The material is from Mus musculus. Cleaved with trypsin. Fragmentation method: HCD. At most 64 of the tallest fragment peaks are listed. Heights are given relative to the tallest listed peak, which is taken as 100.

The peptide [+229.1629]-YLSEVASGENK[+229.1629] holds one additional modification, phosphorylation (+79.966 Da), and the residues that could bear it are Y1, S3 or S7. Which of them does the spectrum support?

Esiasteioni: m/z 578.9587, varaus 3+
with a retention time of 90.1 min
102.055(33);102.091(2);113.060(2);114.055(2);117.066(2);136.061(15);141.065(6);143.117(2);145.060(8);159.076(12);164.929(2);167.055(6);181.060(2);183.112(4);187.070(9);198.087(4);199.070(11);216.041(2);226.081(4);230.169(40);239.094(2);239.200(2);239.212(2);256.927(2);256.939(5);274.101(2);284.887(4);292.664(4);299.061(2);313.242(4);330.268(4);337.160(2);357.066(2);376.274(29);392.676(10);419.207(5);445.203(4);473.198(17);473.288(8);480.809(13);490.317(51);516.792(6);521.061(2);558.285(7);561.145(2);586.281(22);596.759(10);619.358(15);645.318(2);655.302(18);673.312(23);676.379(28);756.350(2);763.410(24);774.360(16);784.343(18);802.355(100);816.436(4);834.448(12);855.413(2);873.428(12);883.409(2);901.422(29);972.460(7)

Result: site Y1, [+229.1629]-Y[+79.9663]LSEVASGENK[+229.1629]. Y1, not S3, is consistent with b1 at 473.198 and b2 at 586.281. Modification at Y1 explains y5 at 763.410, b4 at 802.355 and b5 at 901.422; modification at S7 does not.

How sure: very high
Fragment annotation: 102.055 (E immonium) | 117.066 (SG-CO internal) | 141.065 (AS-H2O internal) | 145.060 (SG internal) | 159.076 (AS internal) | 187.070 (GE internal) | 216.041 (Y(ph) immonium) | 230.169 (tag ion) | 274.101 (SGE internal) | 376.274 (y1) | 445.203 (a1) | 473.198 (b1) | 473.288 (y2-NH3) | 490.317 (y2) | 558.285 (a2) | 586.281 (b2) | 619.358 (y3) | 645.318 (a3) | 655.302 (b3-H2O) | 673.312 (b3) | 676.379 (y4) | 763.410 (y5) | 774.360 (a4) | 784.343 (b4-H2O) | 802.355 (b4) | 816.436 (y6-H2O) | 834.448 (y6) | 873.428 (a5) | 883.409 (b5-H2O) | 901.422 (b5) | 972.460 (b6)